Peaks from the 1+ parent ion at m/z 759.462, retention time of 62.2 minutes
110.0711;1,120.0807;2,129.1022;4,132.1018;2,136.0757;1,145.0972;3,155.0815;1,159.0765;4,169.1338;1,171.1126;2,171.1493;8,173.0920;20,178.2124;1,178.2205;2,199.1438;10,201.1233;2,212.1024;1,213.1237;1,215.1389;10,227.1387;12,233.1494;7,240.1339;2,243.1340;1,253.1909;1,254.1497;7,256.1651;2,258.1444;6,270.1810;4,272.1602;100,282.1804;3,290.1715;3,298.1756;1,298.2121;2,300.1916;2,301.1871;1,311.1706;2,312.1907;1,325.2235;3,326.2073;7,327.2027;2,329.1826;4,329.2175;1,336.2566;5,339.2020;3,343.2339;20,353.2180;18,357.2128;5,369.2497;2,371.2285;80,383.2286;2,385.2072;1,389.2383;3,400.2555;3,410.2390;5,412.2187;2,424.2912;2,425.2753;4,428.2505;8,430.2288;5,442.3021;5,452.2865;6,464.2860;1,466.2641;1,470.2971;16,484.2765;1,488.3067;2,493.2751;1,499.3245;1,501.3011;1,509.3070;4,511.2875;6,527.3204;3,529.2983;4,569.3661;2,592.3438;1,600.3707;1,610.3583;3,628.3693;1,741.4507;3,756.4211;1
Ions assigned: 132.10: y1, 233.15: y2, 290.17: y3, 389.24: y4, 488.31: y5, 173.09: b2, 272.16: b3, 371.23: b4, 470.30: b5, 527.32: b6, 628.37: b7, 215.14: y2-H2O, 569.37: y6-H2O, 353.22: b4-H2O, 452.29: b5-H2O, 509.31: b6-H2O, 610.36: b7-H2O, 145.10: a2, 343.23: a4, 442.30: a5, 499.32: a6, 600.37: a7, 741.45: parent-H2O, 159.08: int. GT, 171.11: int. AV, 171.15: int. VV-CO, 199.14: int. VV, 240.13: int. VGT-H2O, 256.17: int. VVG, 258.14: int. VGT, 270.18: int. AVV, 298.21: int. VVV, 357.21: int. VVGT, 369.25: int. AVVV
Proposed sequence: TAVVVGTI
Estimated confidence: 0.99
Modified residues: none
Formula: C34H62N8O11
Explained intensity: 74%
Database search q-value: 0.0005
Protein's organism: Homo sapiens

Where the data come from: Source organism: Homo sapiens. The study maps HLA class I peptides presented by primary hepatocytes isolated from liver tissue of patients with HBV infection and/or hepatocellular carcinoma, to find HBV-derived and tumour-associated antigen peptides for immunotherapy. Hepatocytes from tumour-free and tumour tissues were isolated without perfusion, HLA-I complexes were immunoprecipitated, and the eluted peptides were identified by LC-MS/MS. Sample conditions: extract: HLA-I bound peptides (immunoprecipitation). The peptides were measured without protease digestion. MS2 spectra: HCD, acquired on Orbitrap Fusion Lumos.